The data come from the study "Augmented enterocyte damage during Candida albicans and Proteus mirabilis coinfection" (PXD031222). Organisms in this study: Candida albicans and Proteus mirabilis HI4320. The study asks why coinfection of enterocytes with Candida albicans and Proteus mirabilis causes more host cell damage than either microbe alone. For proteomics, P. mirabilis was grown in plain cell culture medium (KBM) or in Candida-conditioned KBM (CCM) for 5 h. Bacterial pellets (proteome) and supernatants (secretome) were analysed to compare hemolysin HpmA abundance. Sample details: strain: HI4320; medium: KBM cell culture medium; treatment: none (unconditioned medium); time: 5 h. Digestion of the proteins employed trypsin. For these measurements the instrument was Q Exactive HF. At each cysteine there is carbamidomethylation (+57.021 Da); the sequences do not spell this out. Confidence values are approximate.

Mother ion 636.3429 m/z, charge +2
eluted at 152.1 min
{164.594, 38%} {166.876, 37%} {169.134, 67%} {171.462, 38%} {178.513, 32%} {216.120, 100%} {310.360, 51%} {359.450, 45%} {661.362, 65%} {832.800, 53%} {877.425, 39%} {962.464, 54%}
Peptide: IPVWDEFLPR
Confidence: toss-up, 60%
Observed mass: 1270.671 Da
Assignments: y5 661.36, y7 +WD 962.46